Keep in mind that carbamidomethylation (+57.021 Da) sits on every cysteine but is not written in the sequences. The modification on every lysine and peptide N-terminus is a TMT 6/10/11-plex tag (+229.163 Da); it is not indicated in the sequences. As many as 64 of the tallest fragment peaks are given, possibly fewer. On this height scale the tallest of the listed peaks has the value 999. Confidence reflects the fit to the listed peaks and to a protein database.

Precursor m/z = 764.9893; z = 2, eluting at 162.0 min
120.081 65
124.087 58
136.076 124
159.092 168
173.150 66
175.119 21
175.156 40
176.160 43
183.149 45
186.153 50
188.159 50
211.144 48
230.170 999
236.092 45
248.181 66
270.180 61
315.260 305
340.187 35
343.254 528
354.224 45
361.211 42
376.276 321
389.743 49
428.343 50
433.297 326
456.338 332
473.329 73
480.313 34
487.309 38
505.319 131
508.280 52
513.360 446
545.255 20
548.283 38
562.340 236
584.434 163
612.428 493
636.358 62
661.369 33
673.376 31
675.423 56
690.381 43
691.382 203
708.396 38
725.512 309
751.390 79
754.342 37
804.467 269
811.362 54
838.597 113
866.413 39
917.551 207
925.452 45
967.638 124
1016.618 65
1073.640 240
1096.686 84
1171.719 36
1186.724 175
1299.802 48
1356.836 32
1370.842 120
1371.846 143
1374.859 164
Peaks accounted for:
376.276	y1 +K
433.297	y2 +G
562.340	y3 +E
691.382	y4 +E
804.467	y5 +I
917.551	y6 +I
1016.618	y7 +V
1073.640	y8 +G
1186.724	y9 +L
343.254	b1 +L
456.338	b2 +L
513.360	b3 +G
612.428	b4 +V
725.512	b5 +I
838.597	b6 +I
967.638	b7 +E
1096.686	b8 +E
673.376	y4-H2O
315.260	a1
428.343	a2
584.434	a4
270.180	int LGV
230.170	tag ion
Top candidate: LLGVIIEEGK (99%)
Mods: only the fixed ones; Monoisotopic mass: 1527.9642 Da; Mass error: -0.1 ppm; Matched intensity: 71%; Bond coverage: 9 of 9; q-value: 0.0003; Taxon: Homo sapiens; Order not shown by the fragments: none

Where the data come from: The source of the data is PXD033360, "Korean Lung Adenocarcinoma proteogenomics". Organism(s): Homo sapiens. Experimental condition: material: lung tissue; clinical group: never-smoker lung adenocarcinoma without EGFR or ALK alteration; extract: tryptic peptides, high-pH reversed-phase fraction, global proteome; fraction: 10. Enzymatic digestion was performed using trypsin. Mass spectrometer Q Exactive, fragmentation HCD.